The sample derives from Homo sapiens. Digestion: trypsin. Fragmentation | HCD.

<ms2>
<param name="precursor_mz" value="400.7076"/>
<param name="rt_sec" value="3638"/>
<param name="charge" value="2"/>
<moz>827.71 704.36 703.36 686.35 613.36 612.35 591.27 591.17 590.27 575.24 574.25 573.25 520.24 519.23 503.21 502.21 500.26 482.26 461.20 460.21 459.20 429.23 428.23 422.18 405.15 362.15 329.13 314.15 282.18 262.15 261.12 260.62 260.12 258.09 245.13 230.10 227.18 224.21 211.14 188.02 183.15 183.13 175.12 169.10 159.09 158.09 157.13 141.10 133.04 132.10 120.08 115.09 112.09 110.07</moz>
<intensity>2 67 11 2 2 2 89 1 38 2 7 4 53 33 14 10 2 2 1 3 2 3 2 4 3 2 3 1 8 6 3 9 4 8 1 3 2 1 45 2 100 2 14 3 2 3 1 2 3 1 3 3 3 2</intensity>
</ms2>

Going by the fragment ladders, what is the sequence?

The neutral mass is 799.401 Da for the 2+ precursor at m/z 400.7076.

y ions: C-terminus first, starting mass water plus a proton (19.018):
y1 175.12: +156.10 = R
y2 262.15: +87.03 = S
y3 422.18: +160.03 = C(+57.02)
y4 519.23: +97.05 = P
y5 590.27: +71.04 = A
y6 703.36: +113.09 = L/I
Subtracting the last y ion from MH+: 97.05 = P

b ions: N-terminus first, starting mass one proton (1.007):
b2 211.14: +210.13 = a gap that may be L/I + P (this step gives no order)
b3 282.18: +71.04 = A

The assignment is PLAPC(cam)SR, and calculation gives its mass as 799.401 Da. These steps cannot tell L from I.

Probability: 0.99
Assigned peaks: 175.12 [y1]; 262.15 [y2]; 422.18 [y3]; 519.23 [y4]; 260.12 [y4(2+)]; 590.27 [y5]; 703.36 [y6]; 211.14 [b2]; 282.18 [b3]; 158.09 [y1-NH3]; 245.13 [y2-NH3]; 405.15 [y3-NH3]; 502.21 [y4-NH3]; 573.25 [y5-NH3]; 183.15 [a2]; 141.10 [internal AP-CO]; 169.10 [internal AP]; 230.10 [internal PC(cam)-CO]; 258.09 [internal PC(cam)]; 329.13 [internal APC(cam)]; 112.09 [immonium R-NH3]; 133.04 [immonium C(cam)]